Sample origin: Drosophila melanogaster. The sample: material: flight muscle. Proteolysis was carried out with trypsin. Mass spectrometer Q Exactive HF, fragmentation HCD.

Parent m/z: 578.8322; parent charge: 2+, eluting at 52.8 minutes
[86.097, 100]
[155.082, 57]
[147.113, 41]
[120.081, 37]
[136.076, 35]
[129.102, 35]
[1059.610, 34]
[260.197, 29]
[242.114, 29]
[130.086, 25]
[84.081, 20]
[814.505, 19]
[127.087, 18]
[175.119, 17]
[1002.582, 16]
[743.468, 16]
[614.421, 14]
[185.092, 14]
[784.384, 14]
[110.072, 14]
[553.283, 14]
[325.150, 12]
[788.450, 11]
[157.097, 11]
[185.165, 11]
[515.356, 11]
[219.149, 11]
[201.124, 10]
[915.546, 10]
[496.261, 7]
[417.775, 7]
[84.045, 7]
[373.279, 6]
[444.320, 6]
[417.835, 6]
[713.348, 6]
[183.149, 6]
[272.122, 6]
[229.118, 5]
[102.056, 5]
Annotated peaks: {"84.045": "imm E-H2O", "84.081": "imm K-NH3", "86.097": "imm L/I", "102.056": "imm E", "127.087": "a2", "129.102": "y1-H2O", "130.086": "y1-NH3", "147.113": "y1", "155.082": "b2", "201.124": "int. EV-CO", "229.118": "int. EV", "242.114": "b3", "260.197": "y2", "325.150": "b4-H2O", "373.279": "y3", "444.320": "y4", "515.356": "y5", "614.421": "y6", "713.348": "b8", "743.468": "y7", "784.384": "b9", "814.505": "y8", "915.546": "y9", "1002.582": "y10", "1059.610": "y11"}
Top candidate: PGSTAEVAAILK
Confidence: 0.99
Modifications: none
Elemental formula: C51H89N13O17
Calculated monoisotopic mass: 1155.6499 Da
Precursor error: -0.1 ppm
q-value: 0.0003
Precursor neutral mass: 1155.650 Da
Order not shown by the fragments: none